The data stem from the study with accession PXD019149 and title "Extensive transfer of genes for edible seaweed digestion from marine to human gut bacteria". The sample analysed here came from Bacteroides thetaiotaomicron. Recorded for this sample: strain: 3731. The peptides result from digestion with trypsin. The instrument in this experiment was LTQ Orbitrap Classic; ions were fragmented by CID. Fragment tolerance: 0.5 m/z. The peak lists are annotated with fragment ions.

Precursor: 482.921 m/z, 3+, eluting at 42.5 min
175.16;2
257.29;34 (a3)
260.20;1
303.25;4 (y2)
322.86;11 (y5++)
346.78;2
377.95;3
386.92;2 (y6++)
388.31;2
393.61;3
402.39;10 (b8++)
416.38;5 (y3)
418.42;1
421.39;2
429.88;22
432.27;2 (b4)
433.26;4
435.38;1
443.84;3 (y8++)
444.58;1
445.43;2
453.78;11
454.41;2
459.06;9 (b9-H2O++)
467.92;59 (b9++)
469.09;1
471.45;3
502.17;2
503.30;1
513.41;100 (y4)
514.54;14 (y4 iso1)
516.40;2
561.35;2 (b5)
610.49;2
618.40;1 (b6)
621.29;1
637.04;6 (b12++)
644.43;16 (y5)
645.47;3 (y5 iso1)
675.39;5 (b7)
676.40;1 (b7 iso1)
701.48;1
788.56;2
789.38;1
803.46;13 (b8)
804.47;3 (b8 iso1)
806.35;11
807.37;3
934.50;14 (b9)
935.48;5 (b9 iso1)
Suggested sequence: KVGFEGGQMPLQR (99%)
PTMs: none; Formula: C63H103N19O18S; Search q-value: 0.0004; Protein match: Large ribosomal subunit protein uL15 (rplO, Q8A495); Taxon: Bacteroides thetaiotaomicron; Measured neutral mass: 1445.741 Da; Residues whose order the peaks leave open: K1-F4